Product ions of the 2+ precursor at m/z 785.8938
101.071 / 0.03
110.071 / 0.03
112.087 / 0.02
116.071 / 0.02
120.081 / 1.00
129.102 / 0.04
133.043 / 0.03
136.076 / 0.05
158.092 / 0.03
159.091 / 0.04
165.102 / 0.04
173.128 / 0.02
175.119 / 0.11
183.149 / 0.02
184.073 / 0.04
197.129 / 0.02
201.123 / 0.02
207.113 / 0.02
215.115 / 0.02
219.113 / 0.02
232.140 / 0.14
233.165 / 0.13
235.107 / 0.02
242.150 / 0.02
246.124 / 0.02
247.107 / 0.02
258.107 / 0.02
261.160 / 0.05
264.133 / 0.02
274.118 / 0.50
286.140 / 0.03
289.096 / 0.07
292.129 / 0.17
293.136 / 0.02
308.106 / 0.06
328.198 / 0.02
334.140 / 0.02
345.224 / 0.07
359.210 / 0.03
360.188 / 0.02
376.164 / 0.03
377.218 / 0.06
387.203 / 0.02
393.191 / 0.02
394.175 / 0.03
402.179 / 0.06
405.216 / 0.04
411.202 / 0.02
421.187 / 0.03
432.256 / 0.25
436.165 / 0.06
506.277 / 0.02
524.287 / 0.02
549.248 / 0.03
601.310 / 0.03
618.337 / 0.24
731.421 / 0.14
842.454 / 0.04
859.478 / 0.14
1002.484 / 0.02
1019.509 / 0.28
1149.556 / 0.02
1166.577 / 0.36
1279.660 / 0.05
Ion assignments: imm Q = 101.071, imm R-17 = 112.087, imm F = 120.081, imm C(cam) = 133.043, y1-17 = 158.092, imm W = 159.091, int. SL-28 = 173.128, y1 = 175.119, int. SL = 201.123, int. SF-28 = 207.113, y2-17 = 215.115, y2 = 232.140, int. FI-28 = 233.165, int. SF = 235.107, int. QL = 242.150, int. FI = 261.160, a3 = 264.133, b3-18 = 274.118, int. C(cam)Q = 289.096, b3 = 292.129, int. FC(cam) = 308.106, y3-17 = 328.198, y3 = 345.224, a4 = 377.218, b4-18 = 387.203, int. C(cam)QL = 402.179, b4 = 405.216, int. IFC(cam) = 421.187, y4 = 432.256, int. FC(cam)Q = 436.165, int. IFC(cam)Q = 549.248, y5-17 = 601.310, y5 = 618.337, y6 = 731.421, y7-17 = 842.454, y7 = 859.478, y8-17 = 1002.484, y8 = 1019.509, y9-17 = 1149.556, y9 = 1166.577, y10 = 1279.660
First choice: GSFIFC(cam)QLWSLGR - very strong
Mods: carbamidomethylation on C6 | Calculated monoisotopic mass: 1569.7762 Da | Mass error: -2.0 ppm | Bond coverage: 10 of 12 | Species: Neurospora crassa | Residues the ladder does not order: G1-F3

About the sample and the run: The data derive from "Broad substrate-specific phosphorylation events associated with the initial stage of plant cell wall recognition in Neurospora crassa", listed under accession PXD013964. The origin of the sample is Neurospora crassa. Sample details: strain: FGSC 2489; genotype: wild type; medium: Vogel's salts, pre-grown on 2% sucrose; treatment: glucomannodextrins; dose: 2 mM; time: 2 minute. Proteolytic enzyme: trypsin. Recorded on Q Exactive.